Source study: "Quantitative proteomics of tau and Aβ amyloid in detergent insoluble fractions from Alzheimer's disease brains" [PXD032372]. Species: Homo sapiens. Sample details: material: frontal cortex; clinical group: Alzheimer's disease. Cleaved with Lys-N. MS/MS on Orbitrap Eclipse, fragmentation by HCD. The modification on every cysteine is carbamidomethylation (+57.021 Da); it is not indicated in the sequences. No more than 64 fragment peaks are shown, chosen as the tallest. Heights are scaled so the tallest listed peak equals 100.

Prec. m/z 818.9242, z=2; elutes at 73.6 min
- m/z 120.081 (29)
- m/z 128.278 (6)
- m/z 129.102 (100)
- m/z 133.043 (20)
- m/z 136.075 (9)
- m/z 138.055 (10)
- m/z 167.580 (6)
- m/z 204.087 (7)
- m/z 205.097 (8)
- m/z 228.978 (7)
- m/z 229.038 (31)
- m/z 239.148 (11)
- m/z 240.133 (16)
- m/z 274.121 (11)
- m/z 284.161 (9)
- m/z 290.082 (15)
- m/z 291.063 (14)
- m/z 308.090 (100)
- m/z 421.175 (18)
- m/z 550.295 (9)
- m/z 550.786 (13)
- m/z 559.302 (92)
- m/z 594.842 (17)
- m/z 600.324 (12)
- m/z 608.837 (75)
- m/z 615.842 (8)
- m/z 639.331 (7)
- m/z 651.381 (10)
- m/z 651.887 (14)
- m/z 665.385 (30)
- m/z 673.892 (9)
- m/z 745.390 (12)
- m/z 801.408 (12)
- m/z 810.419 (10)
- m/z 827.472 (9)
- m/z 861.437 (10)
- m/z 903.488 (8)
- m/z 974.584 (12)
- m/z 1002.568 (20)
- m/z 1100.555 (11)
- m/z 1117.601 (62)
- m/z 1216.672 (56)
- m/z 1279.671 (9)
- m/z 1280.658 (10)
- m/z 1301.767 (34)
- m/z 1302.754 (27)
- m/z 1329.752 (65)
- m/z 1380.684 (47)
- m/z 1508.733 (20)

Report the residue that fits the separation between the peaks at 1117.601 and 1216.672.
Observed 99.071, residue mass 99.068, matched to valine (V).

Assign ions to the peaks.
[(120.081, "Imm-F"), (133.043, "Imm-C(cam)"), (239.148, "b2-H2O"), (240.133, "b2-NH3"), (274.121, "int IC"), (290.082, "y2-H2O"), (308.090, "y2"), (421.175, "y3"), (550.295, "b9-H2O^2"), (550.786, "b9-NH3^2"), (559.302, "b9^2"), (600.324, "b10-NH3^2"), (608.837, "b10^2"), (665.385, "b11^2"), (745.390, "b12^2"), (810.419, "prec-NH3^2"), (903.488, "b7"), (1002.568, "b8"), (1100.555, "b9-NH3"), (1117.601, "b9"), (1216.672, "b10"), (1329.752, "b11"), (1380.684, "y11"), (1508.733, "y12")]

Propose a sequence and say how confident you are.
KQTFERLVDVICE (prob. 99%)

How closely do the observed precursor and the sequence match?
The error is +2.9 ppm relative to the theoretical m/z of 818.9218.

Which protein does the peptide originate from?
Ras-related protein Rab-3A (RAB3A, P20336), residues 173 to 185.